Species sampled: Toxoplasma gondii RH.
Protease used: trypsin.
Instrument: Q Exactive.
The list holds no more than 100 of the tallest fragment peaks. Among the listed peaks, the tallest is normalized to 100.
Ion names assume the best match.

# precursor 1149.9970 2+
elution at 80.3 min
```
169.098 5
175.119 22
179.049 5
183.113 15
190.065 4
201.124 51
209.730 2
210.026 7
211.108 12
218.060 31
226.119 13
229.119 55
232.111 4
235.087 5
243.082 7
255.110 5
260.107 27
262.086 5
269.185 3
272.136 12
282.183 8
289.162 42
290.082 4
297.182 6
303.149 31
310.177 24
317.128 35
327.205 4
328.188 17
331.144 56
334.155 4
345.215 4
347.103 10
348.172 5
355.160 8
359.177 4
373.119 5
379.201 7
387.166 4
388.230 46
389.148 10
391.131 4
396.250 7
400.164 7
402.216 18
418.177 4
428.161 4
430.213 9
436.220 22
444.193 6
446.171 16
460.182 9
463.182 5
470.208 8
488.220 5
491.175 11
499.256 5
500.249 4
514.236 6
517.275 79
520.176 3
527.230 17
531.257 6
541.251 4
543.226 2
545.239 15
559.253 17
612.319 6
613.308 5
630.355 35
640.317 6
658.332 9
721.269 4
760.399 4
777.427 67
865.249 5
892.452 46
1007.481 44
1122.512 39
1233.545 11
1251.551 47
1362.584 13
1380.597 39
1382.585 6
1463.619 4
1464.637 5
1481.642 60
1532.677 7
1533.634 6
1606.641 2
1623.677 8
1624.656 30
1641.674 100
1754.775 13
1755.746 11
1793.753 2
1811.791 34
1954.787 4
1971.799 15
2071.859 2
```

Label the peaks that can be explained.
1641.674	y13+
517.275	y4+
777.427	y6+
1481.642	y12+
331.144	int. C[+57.0215]GI
229.119	b2+
201.124	a2+
1251.551	y10+
388.230	y3+
892.452	y7+
1007.481	y8+
289.162	y2+
1380.597	y11+
1122.512	y9+
630.355	y5+
317.128	int. VC[+57.0215]G
1811.791	y15+
218.060	int. C[+57.0215]G
1624.656	y13-NH3+
260.107	int. VC[+57.0215]
310.177	b3-H2O+
175.119	y1+
328.188	b3+
527.230	b5-H2O+
545.239	b5+
1971.799	y16+
1754.775	y14+
1362.584	y11-H2O+
211.108	b2-H2O+
272.136	y2-NH3+
1233.545	y10-H2O+
491.175	int. C[+57.0215]GIC[+57.0215]
658.332	b6+
430.213	int. VC[+57.0215]GI
1623.677	y13-H2O+
470.208	b4-H2O+
640.317	b6-H2O+
262.086	int. C[+57.0215]T
488.220	b4+
373.119	int. C[+57.0215]TE-H2O
190.065	int. C[+57.0215]G-CO
1463.619	y12-H2O+
391.131	int. C[+57.0215]TE
500.249	y4-NH3+
232.111	int. VC[+57.0215]-CO
359.177	int. VVC[+57.0215]
1954.787	y16-NH3+
760.399	y6-NH3+
520.176	int. C[+57.0215]TEE
1793.753	y15-H2O+

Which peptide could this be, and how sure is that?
{"EVVC[+57.0215]GIC[+57.0215]TEEDDDFIEVNR": "secure, 99%"}